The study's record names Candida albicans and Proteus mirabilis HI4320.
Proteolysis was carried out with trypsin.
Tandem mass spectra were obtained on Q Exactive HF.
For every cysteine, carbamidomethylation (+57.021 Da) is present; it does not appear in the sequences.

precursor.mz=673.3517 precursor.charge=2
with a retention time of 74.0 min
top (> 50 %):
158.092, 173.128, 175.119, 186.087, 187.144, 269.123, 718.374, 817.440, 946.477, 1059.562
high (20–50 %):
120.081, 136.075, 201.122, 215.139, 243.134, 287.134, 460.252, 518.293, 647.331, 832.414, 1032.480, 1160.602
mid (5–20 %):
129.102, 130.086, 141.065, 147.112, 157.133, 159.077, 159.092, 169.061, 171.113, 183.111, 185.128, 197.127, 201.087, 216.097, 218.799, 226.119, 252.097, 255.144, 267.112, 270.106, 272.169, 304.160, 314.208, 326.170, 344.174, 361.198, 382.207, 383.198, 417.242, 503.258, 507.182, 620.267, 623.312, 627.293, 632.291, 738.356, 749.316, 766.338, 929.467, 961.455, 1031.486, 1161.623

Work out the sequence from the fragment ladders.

Neutral precursor mass: 1344.689 Da, from m/z 673.3517 at charge 2+.

y fragments, read from the C-terminus, starting with one water and one proton (19.018):
y1 175.119: +156.101 = R
y2 304.160: +129.041 = E
y3 417.242: +113.082 = L/I
y4 518.293: +101.051 = T
y5 647.331: +129.038 = E
y6 718.374: +71.043 = A
y7 817.440: +99.066 = V
y8 946.477: +129.037 = E
y9 1059.562: +113.085 = L/I
y10 1160.602: +101.040 = T
From the last y ion up to MH+: 185.09 = perhaps A + N, or G + Q (order unknown)

The b series is read from the N-terminus and starts from a proton (1.007):
b2 186.087: +185.080 = perhaps A + N, or G + Q (order unknown)
b3 287.134: +101.047 = T
b? 929.467: +642.333 = a gap that this step does not resolve
End of the b ladder to MH+ - H2O: 398.22 = a gap that this step does not resolve

From these steps alone: <gap 185.080>TLEVAETLER. Any L could be I.

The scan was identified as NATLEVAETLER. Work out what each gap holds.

Gap 185.080 -> NA (185.080)
Peptide mass: 1344.689 Da (calculated).

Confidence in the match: 0.99
Peak labels: 158.09: a2+, 169.06: b2-NH3+, 171.11: internal-VA, 175.12: y1+, 186.09: b2+, 187.14: internal-TL-CO, 197.13: internal-TL-H2O, 201.09: internal-AE, 215.14: internal-TL, 243.13: internal-LE, 269.12: b3-H2O+, 270.11: b3-NH3+, 287.13: b3+, 304.16: y2+, 382.21: b4-H2O+, 383.20: b4-NH3+, 417.24: y3+, 518.29: y4+, 647.33: y5+, 718.37: y6+, 817.44: y7+, 929.47: b9+, 946.48: y8+, 1059.56: y9+, 1160.60: y10+